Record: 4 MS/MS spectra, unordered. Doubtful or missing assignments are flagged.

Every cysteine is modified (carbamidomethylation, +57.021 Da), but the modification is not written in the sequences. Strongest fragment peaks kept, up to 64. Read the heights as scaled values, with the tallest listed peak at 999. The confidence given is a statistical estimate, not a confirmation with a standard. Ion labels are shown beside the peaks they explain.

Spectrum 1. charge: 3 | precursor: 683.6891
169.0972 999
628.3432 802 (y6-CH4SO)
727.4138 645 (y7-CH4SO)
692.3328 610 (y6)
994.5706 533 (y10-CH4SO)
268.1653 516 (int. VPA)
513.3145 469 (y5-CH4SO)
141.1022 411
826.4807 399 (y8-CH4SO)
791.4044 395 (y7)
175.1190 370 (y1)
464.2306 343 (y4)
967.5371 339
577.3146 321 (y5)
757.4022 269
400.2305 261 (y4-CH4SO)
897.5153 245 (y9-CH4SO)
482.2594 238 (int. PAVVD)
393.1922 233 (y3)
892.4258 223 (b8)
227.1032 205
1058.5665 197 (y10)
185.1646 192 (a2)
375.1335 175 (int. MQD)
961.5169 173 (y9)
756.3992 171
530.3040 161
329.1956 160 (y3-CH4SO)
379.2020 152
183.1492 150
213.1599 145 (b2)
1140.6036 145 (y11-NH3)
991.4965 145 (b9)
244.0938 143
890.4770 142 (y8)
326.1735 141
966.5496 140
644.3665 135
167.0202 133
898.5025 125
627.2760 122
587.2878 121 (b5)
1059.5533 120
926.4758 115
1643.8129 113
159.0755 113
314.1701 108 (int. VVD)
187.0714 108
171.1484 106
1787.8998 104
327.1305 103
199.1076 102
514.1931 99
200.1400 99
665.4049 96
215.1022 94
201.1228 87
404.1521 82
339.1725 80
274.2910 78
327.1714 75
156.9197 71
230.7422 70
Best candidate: VLMQDFTGVPAVVDLAAM(ox)R (firm, 99%)
Modified residues: oxidation on M18; Calculated monoisotopic mass: 2048.0435 Da; Error: +1.0 ppm; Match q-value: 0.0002

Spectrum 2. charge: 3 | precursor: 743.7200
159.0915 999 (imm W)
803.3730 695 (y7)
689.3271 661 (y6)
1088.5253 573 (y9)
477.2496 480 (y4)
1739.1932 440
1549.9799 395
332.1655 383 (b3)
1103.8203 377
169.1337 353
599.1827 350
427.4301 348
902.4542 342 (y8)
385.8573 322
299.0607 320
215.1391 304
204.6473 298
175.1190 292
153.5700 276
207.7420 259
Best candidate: M(ox)LAVLEQNILWVNPDCGLK (good, 90%)
Modified residues: oxidation on M1; Calculated monoisotopic mass: 2228.1333 Da; Error: +2.2 ppm; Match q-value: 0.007

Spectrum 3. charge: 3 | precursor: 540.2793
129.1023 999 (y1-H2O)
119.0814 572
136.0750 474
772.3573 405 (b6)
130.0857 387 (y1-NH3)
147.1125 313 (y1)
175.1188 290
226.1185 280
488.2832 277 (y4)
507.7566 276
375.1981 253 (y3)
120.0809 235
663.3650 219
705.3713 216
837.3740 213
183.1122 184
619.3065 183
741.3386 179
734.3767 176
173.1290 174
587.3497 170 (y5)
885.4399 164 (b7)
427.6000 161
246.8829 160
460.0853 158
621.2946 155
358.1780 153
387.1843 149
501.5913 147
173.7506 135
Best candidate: TQEREQIM(ox)VLNNK (firm, 98%)
Modified residues: oxidation on M8; Calculated monoisotopic mass: 1617.8145 Da; Error: +1.0 ppm; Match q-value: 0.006

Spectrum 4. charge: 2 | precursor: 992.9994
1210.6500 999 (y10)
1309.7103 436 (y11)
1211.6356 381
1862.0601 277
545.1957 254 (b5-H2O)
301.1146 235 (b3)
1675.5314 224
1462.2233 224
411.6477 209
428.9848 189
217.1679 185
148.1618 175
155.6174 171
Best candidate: EGNFDLVGNNFPVFFIR (tentative, 60%)

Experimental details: Proteolytic enzyme: trypsin. Fragmentation by HCD; spectra measured on Q Exactive.